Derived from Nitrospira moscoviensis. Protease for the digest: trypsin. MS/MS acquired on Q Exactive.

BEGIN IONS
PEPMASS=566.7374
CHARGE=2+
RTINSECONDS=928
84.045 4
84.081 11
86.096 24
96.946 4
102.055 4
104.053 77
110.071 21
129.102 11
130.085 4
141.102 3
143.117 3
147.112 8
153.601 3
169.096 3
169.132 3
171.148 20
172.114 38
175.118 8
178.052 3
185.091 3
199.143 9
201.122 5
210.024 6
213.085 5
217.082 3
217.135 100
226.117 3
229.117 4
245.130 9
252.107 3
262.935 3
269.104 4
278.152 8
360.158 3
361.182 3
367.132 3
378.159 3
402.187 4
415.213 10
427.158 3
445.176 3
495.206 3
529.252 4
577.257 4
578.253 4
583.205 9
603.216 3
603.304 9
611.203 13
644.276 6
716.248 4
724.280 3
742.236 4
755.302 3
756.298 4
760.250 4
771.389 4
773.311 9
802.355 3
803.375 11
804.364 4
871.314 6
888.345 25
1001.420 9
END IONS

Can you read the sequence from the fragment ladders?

Precursor record: m/z 566.7374 | charge 2+ | neutral mass 1131.460 Da.

y series, read from the C-terminus, starting from water plus a proton (19.018):
y1 147.112: +128.094 = K
y2 278.152: +131.040 = M
y3 415.213: +137.061 = H
y4 529.252: +114.039 = N
y5 644.276: +115.024 = D
y6 773.311: +129.035 = E
y7 888.345: +115.034 = D
y8 1001.420: +113.075 = L/I
Final y -> MH+: 131.05 = M

b ions, from the N-terminus, starting at a proton (1.007):
b2 245.130: +244.123 = possibly F + P, or L/I + M (order not shown)
b3 360.158: +115.028 = D

For the matched peptide, MLDEDNHMK, the calculated mass is 1131.469 Da. Caveat: nothing in these steps tells L from I.

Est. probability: 0.99
Annotation: imm(E-H2O) (84.05), imm(K-NH3) (84.08), imm(L/I) (86.10), imm(E) (102.06), imm(M) (104.05), imm(H) (110.07), y_1-H2O (129.10), y_1-NH3 (130.09), y_1 (147.11), int(LD-CO) (201.12), a_2 (217.14), int(LD) (229.12), b_2 (245.13), int(NH) (252.11), int(HM) (269.10), y_2 (278.15), b_3 (360.16), int(DNH) (367.13), y_6-H2O^2 (378.16), y_3 (415.21), y_4 (529.25), y_5 (644.28), y_6-H2O (755.30), y_6-NH3 (756.30), y_6 (773.31), y_7-NH3 (871.31), y_7 (888.35), y_8 (1001.42)